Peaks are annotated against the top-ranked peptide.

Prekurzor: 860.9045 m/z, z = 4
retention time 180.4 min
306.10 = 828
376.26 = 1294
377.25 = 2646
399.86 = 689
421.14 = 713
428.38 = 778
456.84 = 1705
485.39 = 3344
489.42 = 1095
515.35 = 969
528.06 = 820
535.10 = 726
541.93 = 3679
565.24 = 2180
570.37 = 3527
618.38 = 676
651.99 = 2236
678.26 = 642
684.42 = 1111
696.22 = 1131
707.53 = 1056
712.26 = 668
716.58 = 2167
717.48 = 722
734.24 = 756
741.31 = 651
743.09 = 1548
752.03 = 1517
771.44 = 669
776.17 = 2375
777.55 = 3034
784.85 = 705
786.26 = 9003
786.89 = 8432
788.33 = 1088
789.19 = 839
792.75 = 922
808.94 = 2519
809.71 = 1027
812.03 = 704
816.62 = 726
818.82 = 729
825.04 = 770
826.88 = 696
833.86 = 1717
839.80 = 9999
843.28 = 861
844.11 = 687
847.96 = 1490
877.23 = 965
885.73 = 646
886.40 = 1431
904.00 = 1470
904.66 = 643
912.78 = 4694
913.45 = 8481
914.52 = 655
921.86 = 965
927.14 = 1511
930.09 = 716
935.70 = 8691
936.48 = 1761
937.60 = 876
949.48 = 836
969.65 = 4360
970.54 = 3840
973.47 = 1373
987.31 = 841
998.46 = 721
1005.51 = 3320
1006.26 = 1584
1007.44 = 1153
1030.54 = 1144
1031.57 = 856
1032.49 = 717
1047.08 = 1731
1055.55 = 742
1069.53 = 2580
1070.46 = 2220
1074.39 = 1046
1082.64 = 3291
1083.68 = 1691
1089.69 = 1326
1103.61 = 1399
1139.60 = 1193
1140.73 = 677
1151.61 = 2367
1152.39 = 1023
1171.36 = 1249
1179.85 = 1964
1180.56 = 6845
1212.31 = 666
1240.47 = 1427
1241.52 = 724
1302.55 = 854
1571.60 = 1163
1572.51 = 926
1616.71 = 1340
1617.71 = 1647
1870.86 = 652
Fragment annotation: 306.10 = y2, 421.14 = y3, 565.24 = y5, 696.22 = y6, 843.28 = y7, 987.31 = y9, 1074.39 = y10, 1571.60 = y15, 786.26 = y15^2+, 912.78 = y18^2+, 1005.51 = y20^2+, 1151.61 = y22^2+, 1179.85 = y23^2+, 377.25 = b1, 684.42 = b4, 399.86 = b6^2+, 428.38 = b7^2+, 969.65 = b9, 485.39 = b9^2+, 1082.64 = b10, 541.93 = b10^2+, 1139.60 = b11, 570.37 = b11^2+, 651.99 = b12^2+, 716.58 = b13^2+, 752.03 = b14^2+, 1616.71 = b15, 808.94 = b15^2+, 886.40 = b17^2+, 935.70 = b18^2+, 678.26 = y6-H2O, 826.88 = y16-H2O^2+, 904.00 = y18-H2O^2+, 1083.68 = b10 M+1, 1140.73 = b11 M+1, 1572.51 = y15 M+1, 1617.71 = b15 M+1
Peptide call: [TMT6plex]-FPPLGGGGGIGYEANPGVPPATMSGSM[Oxidation]MGSDMR
Match probability: 0.75
Not ruled out: [TMT6plex]-FPPLGGGGGIGYEANPGVPPATMSGSMM[Oxidation]GSDMR - 0.25
The fragments leave the site open.
Protein: Splicing factor, proline- and glutamine-rich (SFPQ, P23246) | Location: 631-663 | Taxon: Homo sapiens

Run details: Organism of origin: Homo sapiens. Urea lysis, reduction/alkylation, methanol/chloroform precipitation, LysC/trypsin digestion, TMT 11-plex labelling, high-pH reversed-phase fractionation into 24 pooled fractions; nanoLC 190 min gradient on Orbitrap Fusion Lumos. Experimental condition: run type: fraction series; strain: Jurkat; material: cells; health: T-cell acute lymphoblastic leukemia cell line; time: 4 hours; tmt channels: vehicle (DMSO) x3, ALV1 1 µM, ALV2 1 µM; fraction: 4. Digest: trypsin. Peptides were fragmented with CID and the spectra were recorded on Orbitrap Fusion Lumos. Expect fragment mass errors of up to 0.5 m/z.